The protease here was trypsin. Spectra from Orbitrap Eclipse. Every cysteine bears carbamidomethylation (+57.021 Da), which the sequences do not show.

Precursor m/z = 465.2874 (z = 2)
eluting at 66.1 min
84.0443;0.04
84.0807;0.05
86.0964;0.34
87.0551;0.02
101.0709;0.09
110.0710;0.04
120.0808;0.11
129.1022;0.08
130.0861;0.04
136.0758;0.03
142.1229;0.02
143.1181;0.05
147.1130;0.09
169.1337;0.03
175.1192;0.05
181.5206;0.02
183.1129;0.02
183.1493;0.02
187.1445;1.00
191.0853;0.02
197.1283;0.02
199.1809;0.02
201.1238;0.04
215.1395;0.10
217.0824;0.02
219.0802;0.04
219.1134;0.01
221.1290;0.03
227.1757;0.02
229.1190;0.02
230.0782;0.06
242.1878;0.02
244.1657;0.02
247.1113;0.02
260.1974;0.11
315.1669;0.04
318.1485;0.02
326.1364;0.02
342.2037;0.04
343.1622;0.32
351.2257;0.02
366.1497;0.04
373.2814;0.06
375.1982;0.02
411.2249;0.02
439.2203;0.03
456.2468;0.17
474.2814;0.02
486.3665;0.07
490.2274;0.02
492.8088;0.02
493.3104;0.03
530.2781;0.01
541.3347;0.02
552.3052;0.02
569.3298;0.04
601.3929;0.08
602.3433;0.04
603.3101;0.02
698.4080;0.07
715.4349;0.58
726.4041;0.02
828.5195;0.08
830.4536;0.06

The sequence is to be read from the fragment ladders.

Charge 2+ and m/z 465.2874 put the neutral mass of the precursor at 928.560 Da.

With water plus a proton (19.018) as the starting point, the y ladder from the C-terminus reads:
y1 147.1130: +128.0952 = K
y2 260.1974: +113.0844 = L/I
y3 373.2814: +113.0840 = L/I
y4 486.3665: +113.0851 = L/I
y5 601.3929: +115.0264 = D
y6 715.4349: +114.0420 = N
y7 828.5195: +113.0846 = L/I
Mass difference, last y ion to MH+: 101.05 = T

TLNDLLLK matches; calculated mass 928.559 Da. The masses do not tell L from I, so that choice is not read from the ladders.

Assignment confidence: 99%
Ions assigned: y1 +K 147.1130 | y2 +L 260.1974 | y3 +L 373.2814 | y4 +L 486.3665 | y5 +D 601.3929 | y6 +N 715.4349 | y7 +L 828.5195 | b2 +TL 215.1395 | y1-H2O 129.1022 | y1-NH3 130.0861 | y2-H2O 242.1878 | y6-NH3 698.4080 | b2-H2O 197.1283 | a2 187.1445 | internal LL-CO 199.1809 | internal DL-CO 201.1238 | internal LL 227.1757 | internal DL 229.1190 | internal ND 230.0782 | internal DLL 342.2037 | internal LND 343.1622 | internal LNDL 456.2468 | imm. K-NH3 84.0807 | imm. L/I 86.0964 | imm. N 87.0551
Likely also present: KACGLLFLDAER [z=3] - y1 175.1192 | y3 375.1982 | y4 490.2274 | b5 530.2781 | y5 603.3101